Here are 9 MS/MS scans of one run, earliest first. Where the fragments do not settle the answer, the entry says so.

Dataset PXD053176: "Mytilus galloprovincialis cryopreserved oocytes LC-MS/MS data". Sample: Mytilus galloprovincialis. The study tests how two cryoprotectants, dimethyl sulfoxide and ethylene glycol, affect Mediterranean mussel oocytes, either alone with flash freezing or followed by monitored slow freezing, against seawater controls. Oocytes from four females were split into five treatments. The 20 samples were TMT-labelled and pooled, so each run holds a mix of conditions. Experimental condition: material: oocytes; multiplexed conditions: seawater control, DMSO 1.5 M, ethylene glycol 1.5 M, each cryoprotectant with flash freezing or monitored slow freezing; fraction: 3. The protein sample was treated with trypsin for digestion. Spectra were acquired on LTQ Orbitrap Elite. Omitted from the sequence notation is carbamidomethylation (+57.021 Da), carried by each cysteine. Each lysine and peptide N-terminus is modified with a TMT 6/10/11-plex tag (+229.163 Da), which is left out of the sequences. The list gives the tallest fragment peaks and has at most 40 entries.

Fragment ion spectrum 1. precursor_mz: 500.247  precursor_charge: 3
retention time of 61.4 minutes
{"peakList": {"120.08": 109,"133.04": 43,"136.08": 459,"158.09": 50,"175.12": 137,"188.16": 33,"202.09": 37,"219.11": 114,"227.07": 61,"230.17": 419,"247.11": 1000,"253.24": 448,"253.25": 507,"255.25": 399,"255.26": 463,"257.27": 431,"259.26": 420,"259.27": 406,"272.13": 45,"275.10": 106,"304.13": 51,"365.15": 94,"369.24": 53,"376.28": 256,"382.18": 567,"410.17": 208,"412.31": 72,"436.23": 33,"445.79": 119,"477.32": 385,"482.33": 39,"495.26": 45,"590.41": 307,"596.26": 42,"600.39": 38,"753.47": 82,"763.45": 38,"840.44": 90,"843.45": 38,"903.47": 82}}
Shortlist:
1. RISSDDCFNR: medium, 70%
2. anything else: very low, 30%
Fragment assignments: 175.12 y1 | 436.23 y3 | 596.26 y4 | 903.47 b6 | 158.09 y1-NH3 | 272.13 y2-NH3 | 482.33 b2-NH3 | 120.08 F immonium | 133.04 C(cam) immonium | 230.17 intact tag

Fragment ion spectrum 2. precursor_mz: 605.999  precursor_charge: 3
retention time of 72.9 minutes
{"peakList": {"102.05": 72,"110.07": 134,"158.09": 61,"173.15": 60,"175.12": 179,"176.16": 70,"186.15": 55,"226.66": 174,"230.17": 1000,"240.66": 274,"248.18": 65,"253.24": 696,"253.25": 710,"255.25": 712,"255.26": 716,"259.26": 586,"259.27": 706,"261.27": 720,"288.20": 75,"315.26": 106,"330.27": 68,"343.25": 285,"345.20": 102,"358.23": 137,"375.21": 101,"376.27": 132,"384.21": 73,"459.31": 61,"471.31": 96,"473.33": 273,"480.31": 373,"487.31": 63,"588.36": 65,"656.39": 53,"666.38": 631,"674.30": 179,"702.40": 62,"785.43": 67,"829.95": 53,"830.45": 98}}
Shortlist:
1. LHADTETKENVT: low, 40%
2. anything else: low, 60%
Fragment assignments: 343.25 b1 | 480.31 b2 | 240.66 b2(2+) | 666.38 b4 | 384.21 b5(2+) | 102.05 y1-H2O | 375.21 b5-H2O(2+) | 315.26 a1 | 588.36 int(ETK) | 702.40 int(TKEN) | 110.07 H immonium | 230.17 intact tag

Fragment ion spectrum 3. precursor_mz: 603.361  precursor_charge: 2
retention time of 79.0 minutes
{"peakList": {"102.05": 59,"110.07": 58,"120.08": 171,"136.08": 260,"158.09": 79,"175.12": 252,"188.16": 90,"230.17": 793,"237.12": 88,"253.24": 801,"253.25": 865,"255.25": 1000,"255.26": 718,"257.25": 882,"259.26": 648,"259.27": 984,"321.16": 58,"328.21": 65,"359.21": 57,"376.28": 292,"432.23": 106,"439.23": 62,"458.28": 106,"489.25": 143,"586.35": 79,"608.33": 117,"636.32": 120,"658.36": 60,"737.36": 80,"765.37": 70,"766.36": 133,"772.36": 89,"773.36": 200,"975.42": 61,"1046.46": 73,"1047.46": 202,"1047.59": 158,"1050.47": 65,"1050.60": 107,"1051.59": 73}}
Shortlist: unassigned
Seems to contain ions of: SDGFETYR (2+), giving 175.12 y1 | 432.23 b2 | 439.23 y3 | 489.25 b3 | 636.32 b4 | 765.37 b5 | 772.36 y6

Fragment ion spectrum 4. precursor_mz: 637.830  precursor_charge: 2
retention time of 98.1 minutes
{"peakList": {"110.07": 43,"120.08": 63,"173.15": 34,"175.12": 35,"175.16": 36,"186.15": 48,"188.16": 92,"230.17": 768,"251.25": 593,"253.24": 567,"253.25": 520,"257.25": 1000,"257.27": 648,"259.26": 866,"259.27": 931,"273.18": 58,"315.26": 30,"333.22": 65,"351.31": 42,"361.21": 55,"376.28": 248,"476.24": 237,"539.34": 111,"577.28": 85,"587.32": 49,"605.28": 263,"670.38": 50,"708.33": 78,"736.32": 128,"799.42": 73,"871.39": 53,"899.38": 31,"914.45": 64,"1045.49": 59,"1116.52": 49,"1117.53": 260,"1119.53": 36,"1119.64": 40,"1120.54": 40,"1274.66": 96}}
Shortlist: unknown

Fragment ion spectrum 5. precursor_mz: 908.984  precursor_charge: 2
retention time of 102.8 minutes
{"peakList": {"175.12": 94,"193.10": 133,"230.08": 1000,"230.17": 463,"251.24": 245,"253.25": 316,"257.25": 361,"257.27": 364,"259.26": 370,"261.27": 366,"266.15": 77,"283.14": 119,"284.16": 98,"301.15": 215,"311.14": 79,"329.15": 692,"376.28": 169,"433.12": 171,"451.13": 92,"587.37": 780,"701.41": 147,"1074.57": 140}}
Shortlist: unidentified

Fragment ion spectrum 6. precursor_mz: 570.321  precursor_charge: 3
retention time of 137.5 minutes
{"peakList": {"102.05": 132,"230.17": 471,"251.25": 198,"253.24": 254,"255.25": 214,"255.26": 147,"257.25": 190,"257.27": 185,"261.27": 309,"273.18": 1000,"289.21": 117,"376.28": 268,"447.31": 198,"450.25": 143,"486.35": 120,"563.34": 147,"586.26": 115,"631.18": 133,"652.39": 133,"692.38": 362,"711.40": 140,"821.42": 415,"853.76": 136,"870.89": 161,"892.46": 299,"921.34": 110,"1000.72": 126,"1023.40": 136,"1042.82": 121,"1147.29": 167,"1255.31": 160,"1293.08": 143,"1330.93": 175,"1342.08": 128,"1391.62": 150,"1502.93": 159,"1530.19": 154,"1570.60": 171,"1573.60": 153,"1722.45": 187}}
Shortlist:
1. GYIEEALEQAK: fairly high, 95%
Fragment assignments: 376.28 y1 | 447.31 y2 | 450.25 b2 | 563.34 b3 | 692.38 b4 | 821.42 b5 | 892.46 b6 | 102.05 E immonium | 230.17 intact tag

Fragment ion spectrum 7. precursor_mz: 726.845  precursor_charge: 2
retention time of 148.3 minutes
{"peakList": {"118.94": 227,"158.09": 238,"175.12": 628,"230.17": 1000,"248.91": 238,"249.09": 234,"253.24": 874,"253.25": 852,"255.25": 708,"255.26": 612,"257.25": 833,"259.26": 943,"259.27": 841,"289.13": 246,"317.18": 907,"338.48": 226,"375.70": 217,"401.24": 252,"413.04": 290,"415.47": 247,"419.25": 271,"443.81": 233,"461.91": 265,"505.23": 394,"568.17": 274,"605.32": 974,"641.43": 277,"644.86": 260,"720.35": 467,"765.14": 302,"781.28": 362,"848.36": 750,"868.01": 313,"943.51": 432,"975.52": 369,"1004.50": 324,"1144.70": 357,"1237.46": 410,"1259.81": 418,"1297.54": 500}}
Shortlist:
1. DCIDDWLMR: fairly high, 85%
2. anything else: very low, 15%
Fragment assignments: 175.12 y1 | 419.25 y3 | 605.32 y4 | 720.35 y5 | 505.23 b2 | 848.36 b5 | 158.09 y1-NH3 | 289.13 y2-NH3 | 230.17 intact tag

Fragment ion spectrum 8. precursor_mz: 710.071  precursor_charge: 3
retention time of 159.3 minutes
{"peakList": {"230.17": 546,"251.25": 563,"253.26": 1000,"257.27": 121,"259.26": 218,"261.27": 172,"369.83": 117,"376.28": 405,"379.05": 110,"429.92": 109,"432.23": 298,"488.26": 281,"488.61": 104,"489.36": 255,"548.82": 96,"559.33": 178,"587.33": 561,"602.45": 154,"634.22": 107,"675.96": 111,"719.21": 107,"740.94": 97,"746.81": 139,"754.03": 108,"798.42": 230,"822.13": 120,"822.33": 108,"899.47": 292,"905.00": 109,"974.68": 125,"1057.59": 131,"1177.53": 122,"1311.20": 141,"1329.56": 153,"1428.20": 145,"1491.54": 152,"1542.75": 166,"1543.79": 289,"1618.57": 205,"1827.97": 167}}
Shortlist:
1. EEVPNTLEAAENLIK: medium, 75%
2. anything else: very low, 25%
Fragment assignments: 376.28 y1 | 489.36 y2 | 602.45 y3 | 488.26 b2 | 587.33 b3 | 798.42 b5 | 899.47 b6 | 559.33 a3 | 230.17 intact tag

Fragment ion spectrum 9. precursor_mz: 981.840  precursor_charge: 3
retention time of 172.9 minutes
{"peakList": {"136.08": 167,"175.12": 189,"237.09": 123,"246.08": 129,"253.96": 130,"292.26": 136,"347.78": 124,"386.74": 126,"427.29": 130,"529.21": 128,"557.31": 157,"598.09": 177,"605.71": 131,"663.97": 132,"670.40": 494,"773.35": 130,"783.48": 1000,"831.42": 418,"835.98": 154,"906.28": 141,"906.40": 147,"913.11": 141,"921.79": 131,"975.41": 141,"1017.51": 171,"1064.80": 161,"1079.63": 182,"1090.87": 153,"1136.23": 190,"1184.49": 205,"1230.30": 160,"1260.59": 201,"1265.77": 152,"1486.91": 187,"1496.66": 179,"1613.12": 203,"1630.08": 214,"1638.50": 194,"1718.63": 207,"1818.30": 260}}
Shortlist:
1. TPEILPPTYEEALENSVPLTETDR: fairly high, 90%
Fragment assignments: 175.12 y1 | 831.42 y7 | 1017.51 y9 | 1260.59 y11 | 557.31 b3 | 670.40 b4 | 783.48 b5 | 136.08 Y immonium